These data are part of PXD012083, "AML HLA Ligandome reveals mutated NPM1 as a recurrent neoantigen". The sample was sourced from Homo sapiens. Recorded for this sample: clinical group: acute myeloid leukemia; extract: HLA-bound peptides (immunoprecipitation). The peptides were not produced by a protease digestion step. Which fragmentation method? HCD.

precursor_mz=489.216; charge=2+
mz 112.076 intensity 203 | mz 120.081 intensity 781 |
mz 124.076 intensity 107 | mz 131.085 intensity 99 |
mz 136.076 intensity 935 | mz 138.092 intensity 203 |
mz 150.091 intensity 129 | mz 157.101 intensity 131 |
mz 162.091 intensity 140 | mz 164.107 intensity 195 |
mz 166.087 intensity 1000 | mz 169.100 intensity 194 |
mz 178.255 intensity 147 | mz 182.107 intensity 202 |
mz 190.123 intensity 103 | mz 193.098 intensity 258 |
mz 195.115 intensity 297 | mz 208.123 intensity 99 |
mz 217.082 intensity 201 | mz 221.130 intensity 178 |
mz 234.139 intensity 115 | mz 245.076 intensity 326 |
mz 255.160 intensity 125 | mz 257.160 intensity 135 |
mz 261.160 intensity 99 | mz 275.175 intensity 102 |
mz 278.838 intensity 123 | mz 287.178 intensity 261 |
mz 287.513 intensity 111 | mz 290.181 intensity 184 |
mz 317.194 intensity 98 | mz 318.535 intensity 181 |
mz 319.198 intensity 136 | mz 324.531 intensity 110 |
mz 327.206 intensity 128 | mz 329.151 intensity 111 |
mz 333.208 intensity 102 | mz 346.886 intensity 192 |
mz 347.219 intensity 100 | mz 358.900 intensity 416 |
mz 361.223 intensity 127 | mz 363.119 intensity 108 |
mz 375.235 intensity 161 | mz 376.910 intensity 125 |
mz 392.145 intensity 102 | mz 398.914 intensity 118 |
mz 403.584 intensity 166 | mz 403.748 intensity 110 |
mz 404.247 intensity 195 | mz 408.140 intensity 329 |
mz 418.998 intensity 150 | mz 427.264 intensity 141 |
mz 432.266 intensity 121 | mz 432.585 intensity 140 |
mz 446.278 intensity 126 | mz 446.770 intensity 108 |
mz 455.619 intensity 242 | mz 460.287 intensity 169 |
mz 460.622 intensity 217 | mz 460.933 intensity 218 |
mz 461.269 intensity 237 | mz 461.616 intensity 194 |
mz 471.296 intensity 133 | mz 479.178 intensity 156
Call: DEYAIGYF, high
PTMs: none
Calculated monoisotopic mass: 976.4178 Da
Matched intensity: 30%
Backbone bonds with an ion: 5 of 7
Explained peaks: 166.087 y1 | 329.151 y2 | 245.076 b2 | 408.140 b3 | 479.178 b4 | 217.082 a2 | 120.081 Imm-F | 136.076 Imm-Y